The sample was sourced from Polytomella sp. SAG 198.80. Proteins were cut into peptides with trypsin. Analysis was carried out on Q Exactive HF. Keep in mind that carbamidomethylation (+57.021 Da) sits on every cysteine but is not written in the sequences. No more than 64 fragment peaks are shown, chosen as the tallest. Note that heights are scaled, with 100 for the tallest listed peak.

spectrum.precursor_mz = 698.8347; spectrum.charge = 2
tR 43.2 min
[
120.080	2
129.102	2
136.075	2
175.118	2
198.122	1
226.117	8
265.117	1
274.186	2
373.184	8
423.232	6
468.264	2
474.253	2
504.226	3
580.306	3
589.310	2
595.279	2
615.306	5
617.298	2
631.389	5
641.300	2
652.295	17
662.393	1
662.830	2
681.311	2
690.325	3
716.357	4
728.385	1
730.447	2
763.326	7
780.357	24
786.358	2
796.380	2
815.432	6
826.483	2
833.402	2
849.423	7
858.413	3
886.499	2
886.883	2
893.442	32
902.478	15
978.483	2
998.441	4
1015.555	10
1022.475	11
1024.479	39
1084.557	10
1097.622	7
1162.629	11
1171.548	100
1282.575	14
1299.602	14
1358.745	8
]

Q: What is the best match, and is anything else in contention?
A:
#1 PQFMLQGGDFTR	99%

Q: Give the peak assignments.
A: 175.118 (y1) | 423.232 (y3) | 595.279 (y5) | 652.295 (y6) | 780.357 (y7) | 893.442 (y8) | 1024.479 (y9) | 1171.548 (y10) | 1299.602 (y11) | 226.117 (b2) | 373.184 (b3) | 504.226 (b4) | 763.326 (y7-NH3) | 1282.575 (y11-NH3) | 641.300 (y11-H2O^2) | 198.122 (a2) | 690.325 (prec-NH3^2) | 120.080 (immonium F)

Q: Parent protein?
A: Peptidyl-prolyl cis-trans isomerase (PPAR00522_LOCUS21053, A0A7S0VMG7, Polytomella parva), residues 96 to 107.

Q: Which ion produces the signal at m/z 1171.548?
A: m/z 1171.548, ion y10, the last 10 residues (FMLQGGDFTR), charge 1+.

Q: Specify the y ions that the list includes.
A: y1, y3, y5, y6, y7, y8, y9, y10 and y11.